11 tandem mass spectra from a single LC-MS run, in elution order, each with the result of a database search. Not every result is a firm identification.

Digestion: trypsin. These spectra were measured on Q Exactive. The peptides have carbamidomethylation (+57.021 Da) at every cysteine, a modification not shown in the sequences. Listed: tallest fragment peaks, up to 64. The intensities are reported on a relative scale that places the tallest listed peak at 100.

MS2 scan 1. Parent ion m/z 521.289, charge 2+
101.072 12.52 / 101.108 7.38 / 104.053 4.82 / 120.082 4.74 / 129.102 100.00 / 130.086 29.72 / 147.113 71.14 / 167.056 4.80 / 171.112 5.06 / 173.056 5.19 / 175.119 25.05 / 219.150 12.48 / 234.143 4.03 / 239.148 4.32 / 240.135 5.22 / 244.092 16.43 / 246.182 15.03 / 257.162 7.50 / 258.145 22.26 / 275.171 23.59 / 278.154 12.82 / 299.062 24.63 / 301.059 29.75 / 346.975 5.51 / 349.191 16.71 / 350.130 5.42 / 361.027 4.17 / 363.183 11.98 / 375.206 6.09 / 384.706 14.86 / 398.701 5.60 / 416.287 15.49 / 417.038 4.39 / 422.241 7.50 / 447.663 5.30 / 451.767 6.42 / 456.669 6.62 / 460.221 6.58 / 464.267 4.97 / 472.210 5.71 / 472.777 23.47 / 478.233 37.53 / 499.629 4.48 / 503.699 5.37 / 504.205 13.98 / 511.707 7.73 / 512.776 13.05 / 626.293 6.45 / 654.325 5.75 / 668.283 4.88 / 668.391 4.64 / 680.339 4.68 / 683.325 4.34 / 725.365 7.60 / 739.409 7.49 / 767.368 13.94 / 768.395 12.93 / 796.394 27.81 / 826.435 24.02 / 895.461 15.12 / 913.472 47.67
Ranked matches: {"KSSAHDGLVK": 0.99}
Mods: none | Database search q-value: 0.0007
Assignments: [(129.102, "y_1-H2O"), (147.113, "y_1"), (913.472, "y_9"), (130.086, "y_1-NH3"), (796.394, "b_8"), (826.435, "y_8"), (275.171, "a_3"), (416.287, "y_4"), (895.461, "b_9"), (246.182, "y_2"), (512.776, "prec-NH3²⁺"), (768.395, "a_8"), (739.409, "y_7"), (101.108, "a_1"), (626.293, "b_6"), (398.701, "b_8²⁺")]

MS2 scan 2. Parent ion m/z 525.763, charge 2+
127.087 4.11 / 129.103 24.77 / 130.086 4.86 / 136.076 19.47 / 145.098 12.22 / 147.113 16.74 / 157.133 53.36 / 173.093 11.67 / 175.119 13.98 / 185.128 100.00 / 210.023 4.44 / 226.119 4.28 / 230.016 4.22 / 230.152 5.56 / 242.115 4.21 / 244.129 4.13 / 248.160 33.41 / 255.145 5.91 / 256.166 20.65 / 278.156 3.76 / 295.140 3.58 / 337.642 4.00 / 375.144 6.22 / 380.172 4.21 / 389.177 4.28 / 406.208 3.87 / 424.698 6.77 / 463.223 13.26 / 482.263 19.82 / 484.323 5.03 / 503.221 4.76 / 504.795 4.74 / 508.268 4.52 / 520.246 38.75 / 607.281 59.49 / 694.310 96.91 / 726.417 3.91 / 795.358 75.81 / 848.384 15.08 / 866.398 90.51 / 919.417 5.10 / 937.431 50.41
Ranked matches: {"IAATSSGGGSSR": 0.99}
Mods: none | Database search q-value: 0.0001
Assignments: [(185.128, "b_2"), (694.310, "y_8"), (866.398, "y_10"), (795.358, "y_9"), (607.281, "y_7"), (157.133, "a_2"), (937.431, "y_11"), (520.246, "y_6"), (256.166, "b_3"), (848.384, "y_10-H2O"), (175.119, "y_1"), (463.223, "y_5"), (145.098, "internal AT-CO"), (173.093, "internal AT"), (424.698, "y_10-H2O²⁺"), (919.417, "y_11-H2O"), (503.221, "y_6-NH3"), (226.119, "internal AAT-H2O"), (389.177, "y_4-NH3"), (244.129, "internal AAT"), (406.208, "y_4"), (295.140, "y_7-H2O²⁺")]

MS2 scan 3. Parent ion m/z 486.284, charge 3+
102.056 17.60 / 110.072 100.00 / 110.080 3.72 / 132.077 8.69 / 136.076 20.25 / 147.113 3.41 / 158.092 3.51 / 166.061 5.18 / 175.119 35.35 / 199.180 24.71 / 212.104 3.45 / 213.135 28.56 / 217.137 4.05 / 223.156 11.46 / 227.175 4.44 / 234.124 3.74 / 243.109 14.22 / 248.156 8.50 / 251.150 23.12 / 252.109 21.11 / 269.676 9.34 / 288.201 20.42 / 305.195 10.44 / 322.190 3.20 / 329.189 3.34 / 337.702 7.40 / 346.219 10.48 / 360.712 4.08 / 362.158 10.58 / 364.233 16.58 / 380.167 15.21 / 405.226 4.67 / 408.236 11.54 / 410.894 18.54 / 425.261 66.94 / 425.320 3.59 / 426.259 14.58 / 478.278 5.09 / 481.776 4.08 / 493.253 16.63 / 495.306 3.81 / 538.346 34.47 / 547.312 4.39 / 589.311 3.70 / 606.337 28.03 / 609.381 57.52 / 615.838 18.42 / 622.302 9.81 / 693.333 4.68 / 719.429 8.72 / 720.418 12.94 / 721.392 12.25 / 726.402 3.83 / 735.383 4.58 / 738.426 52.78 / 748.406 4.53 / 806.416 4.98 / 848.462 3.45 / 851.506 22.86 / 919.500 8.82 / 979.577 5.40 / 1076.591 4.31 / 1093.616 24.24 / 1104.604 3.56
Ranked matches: {"ILHNQLEALHIR": 0.99}
Mods: none | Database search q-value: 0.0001
Assignments: [(110.072, "imm(H)"), (425.261, "y_3"), (609.381, "y_5"), (738.426, "y_6"), (175.119, "y_1"), (538.346, "y_4"), (213.135, "y_3²⁺"), (606.337, "b_5"), (199.180, "a_2"), (1093.616, "y_9"), (251.150, "internal LH"), (851.506, "y_7"), (252.109, "internal HN"), (288.201, "y_2"), (410.894, "y_10³⁺"), (615.838, "y_10²⁺"), (102.056, "imm(E)"), (493.253, "internal LHNQ"), (364.233, "b_3"), (380.167, "internal HNQ"), (426.259, "y_7²⁺"), (243.109, "internal NQ"), (720.418, "y_6-H2O"), (721.392, "y_6-NH3"), (408.236, "y_3-NH3"), (223.156, "internal LH-CO"), (346.219, "b_3-H2O"), (305.195, "y_5²⁺"), (269.676, "y_4²⁺"), (919.500, "b_8"), (979.577, "y_8"), (478.278, "b_4"), (227.175, "b_2"), (547.312, "y_9²⁺"), (1076.591, "y_9-NH3"), (481.776, "y_8-NH3²⁺"), (360.712, "y_6-H2O²⁺"), (589.311, "b_5-NH3"), (158.092, "y_1-NH3"), (848.462, "b_7"), (322.190, "internal ALH")]

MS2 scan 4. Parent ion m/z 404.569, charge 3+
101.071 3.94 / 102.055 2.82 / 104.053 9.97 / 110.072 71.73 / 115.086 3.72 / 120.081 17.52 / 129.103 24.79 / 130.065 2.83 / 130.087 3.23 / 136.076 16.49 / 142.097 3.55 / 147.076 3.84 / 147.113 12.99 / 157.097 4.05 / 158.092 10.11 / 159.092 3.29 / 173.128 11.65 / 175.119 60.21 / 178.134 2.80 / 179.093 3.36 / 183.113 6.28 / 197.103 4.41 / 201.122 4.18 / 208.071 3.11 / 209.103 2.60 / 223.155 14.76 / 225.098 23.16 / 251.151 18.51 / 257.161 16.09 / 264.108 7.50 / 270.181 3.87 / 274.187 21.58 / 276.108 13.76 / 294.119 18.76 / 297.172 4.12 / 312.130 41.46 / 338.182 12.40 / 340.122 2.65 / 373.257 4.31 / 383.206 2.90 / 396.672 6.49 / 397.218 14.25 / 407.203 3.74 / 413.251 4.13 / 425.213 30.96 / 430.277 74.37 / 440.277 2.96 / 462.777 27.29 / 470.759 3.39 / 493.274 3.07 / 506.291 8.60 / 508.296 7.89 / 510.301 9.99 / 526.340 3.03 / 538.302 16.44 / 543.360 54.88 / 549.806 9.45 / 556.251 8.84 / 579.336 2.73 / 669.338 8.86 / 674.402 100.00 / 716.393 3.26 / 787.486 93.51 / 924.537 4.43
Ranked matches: {"LSSHLMLGVVR": 0.99}
Mods: none | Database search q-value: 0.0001
Assignments: [(674.402, "y_6"), (787.486, "y_7"), (430.277, "y_4"), (110.072, "imm(H)"), (175.119, "y_1"), (543.360, "y_5"), (312.130, "internal SSH"), (425.213, "b_4"), (462.777, "y_8²⁺"), (129.103, "internal GV-CO"), (225.098, "internal SH"), (274.187, "y_2"), (294.119, "internal SSH-H2O"), (251.151, "internal HL"), (538.302, "b_5"), (257.161, "y_2-NH3"), (223.155, "internal HL-CO"), (397.218, "a_4"), (338.182, "internal SHL"), (173.128, "a_2"), (158.092, "y_1-NH3"), (510.301, "a_5"), (104.053, "imm(M)"), (549.806, "y_10²⁺"), (669.338, "b_6"), (506.291, "y_9²⁺"), (183.113, "b_2-H2O"), (924.537, "y_8"), (197.103, "internal SH-CO"), (373.257, "y_3"), (201.122, "b_2"), (413.251, "y_4-NH3"), (157.097, "internal GV"), (270.181, "internal LGV"), (407.203, "b_4-H2O"), (526.340, "y_5-NH3")]

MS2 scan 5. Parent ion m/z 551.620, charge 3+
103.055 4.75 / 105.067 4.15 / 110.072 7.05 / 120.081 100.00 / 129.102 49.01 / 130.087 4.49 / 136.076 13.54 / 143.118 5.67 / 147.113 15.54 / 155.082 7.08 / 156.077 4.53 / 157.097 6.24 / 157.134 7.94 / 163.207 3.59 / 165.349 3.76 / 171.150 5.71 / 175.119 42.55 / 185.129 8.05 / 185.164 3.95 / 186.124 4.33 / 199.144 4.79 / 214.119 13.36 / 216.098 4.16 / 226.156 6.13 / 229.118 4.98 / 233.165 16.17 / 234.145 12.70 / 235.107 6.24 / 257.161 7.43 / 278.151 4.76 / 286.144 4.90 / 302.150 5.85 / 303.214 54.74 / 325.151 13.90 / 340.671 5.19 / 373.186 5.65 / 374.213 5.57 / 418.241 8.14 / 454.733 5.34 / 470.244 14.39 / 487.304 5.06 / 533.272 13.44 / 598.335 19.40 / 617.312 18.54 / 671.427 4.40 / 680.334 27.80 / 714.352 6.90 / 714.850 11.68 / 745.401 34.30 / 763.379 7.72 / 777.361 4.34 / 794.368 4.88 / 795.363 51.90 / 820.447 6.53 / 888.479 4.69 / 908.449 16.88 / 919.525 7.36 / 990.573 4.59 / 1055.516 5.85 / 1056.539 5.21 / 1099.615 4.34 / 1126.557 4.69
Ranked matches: {"KPPGFAFIDFDDKR": 0.99}
Mods: none | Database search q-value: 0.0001
Assignments: [(120.081, "imm(F)"), (303.214, "y_2"), (795.363, "y_6"), (175.119, "y_1"), (745.401, "b_7"), (680.334, "y_5"), (598.335, "b_6"), (617.312, "internal PPGFAF"), (908.449, "y_7"), (533.272, "y_4"), (714.850, "y_12²⁺+i"), (418.241, "y_3"), (155.082, "internal PG"), (714.352, "y_12²⁺"), (226.156, "b_2"), (1055.516, "y_8"), (302.150, "internal PGF"), (373.186, "internal PGFA"), (454.733, "y_7²⁺"), (340.671, "y_5²⁺"), (229.118, "internal ID"), (1126.557, "y_9"), (777.361, "y_6-H2O"), (105.067, "b_2-NH3²⁺")]

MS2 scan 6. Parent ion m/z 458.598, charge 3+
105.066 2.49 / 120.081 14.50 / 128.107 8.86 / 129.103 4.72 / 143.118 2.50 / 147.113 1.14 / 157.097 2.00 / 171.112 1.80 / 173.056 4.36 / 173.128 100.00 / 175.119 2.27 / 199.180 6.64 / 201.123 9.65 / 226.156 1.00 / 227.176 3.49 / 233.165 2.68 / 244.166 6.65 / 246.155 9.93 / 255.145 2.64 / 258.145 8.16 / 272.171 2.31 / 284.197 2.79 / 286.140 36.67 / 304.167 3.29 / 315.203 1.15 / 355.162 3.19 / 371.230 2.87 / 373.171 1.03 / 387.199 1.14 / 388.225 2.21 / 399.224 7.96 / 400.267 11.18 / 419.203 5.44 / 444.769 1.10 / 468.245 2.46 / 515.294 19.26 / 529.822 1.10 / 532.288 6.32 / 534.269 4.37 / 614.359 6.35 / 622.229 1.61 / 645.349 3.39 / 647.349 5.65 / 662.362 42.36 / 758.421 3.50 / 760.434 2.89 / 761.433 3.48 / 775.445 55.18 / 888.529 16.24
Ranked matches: {"SIDGLILFDRPK": 0.99}
Mods: none | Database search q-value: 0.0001
Assignments: [(173.128, "a_2"), (775.445, "y_6"), (662.362, "y_5"), (286.140, "internal IDG"), (515.294, "y_4"), (888.529, "y_7"), (120.081, "imm(F)"), (400.267, "y_3"), (201.123, "b_2"), (399.224, "internal IDGL"), (244.166, "y_2"), (199.180, "internal LI-CO"), (532.288, "internal LFDR"), (419.203, "internal FDR"), (129.103, "y_1-H2O"), (173.056, "internal DG"), (758.421, "y_6-NH3"), (227.176, "internal LI"), (355.162, "b_4-H2O"), (284.197, "internal GLI"), (143.118, "internal GL-CO"), (468.245, "b_5-H2O"), (388.225, "y_6²⁺"), (171.112, "internal GL"), (147.113, "y_1"), (529.822, "y_9²⁺"), (444.769, "y_7²⁺"), (373.171, "b_4"), (226.156, "y_2-H2O")]

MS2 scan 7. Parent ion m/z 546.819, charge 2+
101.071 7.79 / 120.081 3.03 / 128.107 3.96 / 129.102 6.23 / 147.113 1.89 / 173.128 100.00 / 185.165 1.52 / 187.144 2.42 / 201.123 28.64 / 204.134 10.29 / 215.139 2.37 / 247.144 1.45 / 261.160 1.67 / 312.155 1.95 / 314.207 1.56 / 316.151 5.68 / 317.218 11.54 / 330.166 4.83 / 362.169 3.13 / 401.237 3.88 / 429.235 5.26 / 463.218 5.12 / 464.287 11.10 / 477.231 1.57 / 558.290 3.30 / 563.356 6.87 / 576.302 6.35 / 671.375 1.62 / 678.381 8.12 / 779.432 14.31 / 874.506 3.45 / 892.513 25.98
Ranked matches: {"TVLTDVFLGK": 0.99}
Mods: none | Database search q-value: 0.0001
Assignments: [(173.128, "a_2"), (201.123, "b_2"), (892.513, "y_8"), (779.432, "y_7"), (317.218, "y_3"), (464.287, "y_4"), (204.134, "y_2"), (678.381, "y_6"), (563.356, "y_5"), (129.102, "y_1-H2O"), (316.151, "internal TDV"), (429.235, "internal VLTD"), (463.218, "internal TDVF"), (330.166, "internal LTD"), (874.506, "y_8-H2O"), (362.169, "internal DVF"), (120.081, "imm(F)"), (187.144, "internal LT-CO"), (215.139, "internal LT"), (312.155, "internal LTD-H2O"), (147.113, "y_1"), (261.160, "internal FL"), (314.207, "b_3"), (247.144, "internal VF")]

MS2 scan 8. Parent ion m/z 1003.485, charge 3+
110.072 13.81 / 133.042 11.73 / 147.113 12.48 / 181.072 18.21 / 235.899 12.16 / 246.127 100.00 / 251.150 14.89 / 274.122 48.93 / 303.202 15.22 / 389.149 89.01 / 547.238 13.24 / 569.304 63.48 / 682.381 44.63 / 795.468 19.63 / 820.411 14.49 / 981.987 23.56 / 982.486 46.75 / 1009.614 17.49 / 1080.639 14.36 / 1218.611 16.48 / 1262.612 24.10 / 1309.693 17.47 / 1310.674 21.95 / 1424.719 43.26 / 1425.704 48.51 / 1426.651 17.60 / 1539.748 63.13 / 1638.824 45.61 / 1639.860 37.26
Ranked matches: {"CLDWGEGGGPDLIVDDGGDATLLIHEGVK": 0.90}
Mods: only the fixed ones | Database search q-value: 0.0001
Assignments: [(246.127, "a_2"), (389.149, "b_3"), (569.304, "y_5"), (1539.748, "y_15"), (274.122, "b_2"), (982.486, "y_19-NH3²⁺+i"), (1638.824, "y_16"), (682.381, "y_6"), (1424.719, "y_14"), (981.987, "y_19-NH3²⁺"), (1310.674, "y_26²⁺"), (795.468, "y_7"), (1009.614, "y_9"), (1309.693, "y_13"), (303.202, "y_3"), (251.150, "internal IH"), (1080.639, "y_10"), (110.072, "imm(H)"), (147.113, "y_1"), (133.042, "a_1")]

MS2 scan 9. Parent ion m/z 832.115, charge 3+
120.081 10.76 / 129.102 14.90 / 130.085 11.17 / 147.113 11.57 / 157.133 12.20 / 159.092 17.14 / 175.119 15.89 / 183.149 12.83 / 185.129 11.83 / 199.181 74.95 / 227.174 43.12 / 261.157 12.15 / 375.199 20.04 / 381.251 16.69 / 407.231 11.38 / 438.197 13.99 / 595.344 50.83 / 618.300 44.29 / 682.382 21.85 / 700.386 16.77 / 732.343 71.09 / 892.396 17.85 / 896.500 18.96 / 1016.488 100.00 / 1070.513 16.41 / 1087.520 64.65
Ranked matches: {"LIETATAPVLAVDIAGNINGWNNK": 0.90}
Mods: none | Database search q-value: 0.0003
Assignments: [(1016.488, "y_9"), (199.181, "a_2"), (732.343, "y_6"), (1087.520, "y_10"), (595.344, "internal PVLAVD"), (618.300, "y_5"), (227.174, "b_2"), (682.382, "b_7-H2O"), (375.199, "y_3"), (896.500, "b_9"), (159.092, "imm(W)"), (700.386, "b_7"), (381.251, "internal APVL"), (1070.513, "y_10-NH3"), (129.102, "y_1-H2O"), (157.133, "internal LA-CO"), (261.157, "y_2"), (185.129, "internal LA"), (147.113, "y_1"), (130.085, "y_1-NH3")]

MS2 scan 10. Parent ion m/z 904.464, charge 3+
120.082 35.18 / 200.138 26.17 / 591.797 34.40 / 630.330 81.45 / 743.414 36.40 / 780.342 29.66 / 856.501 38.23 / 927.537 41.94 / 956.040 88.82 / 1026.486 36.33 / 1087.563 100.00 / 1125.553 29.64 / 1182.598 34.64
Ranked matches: {"QRLEEPASDVGLESLCALINNNLR": 0.90}
Mods: only the fixed ones | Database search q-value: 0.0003
Assignments: [(1087.563, "y_9"), (630.330, "y_5"), (927.537, "y_8"), (856.501, "y_7"), (743.414, "y_6"), (1026.486, "b_9"), (591.797, "b_11²⁺"), (1125.553, "b_10")]

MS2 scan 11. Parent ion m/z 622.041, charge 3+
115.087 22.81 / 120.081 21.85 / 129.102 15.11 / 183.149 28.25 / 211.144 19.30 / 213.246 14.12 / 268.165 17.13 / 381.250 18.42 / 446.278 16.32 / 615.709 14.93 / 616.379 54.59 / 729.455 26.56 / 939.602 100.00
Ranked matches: {"SCPGIILALPIIGITLGR": 0.45, "SCPGIILALPILGITIGR": 0.15, "anything else": 0.40}
Mass alone cannot separate the I and L versions.
Assignments (top candidate): [(939.602, "y_9"), (616.379, "y_6"), (183.149, "internal LP-CO"), (729.455, "y_7"), (211.144, "internal LP"), (381.250, "internal PGII"), (268.165, "internal PGI"), (446.278, "y_4")]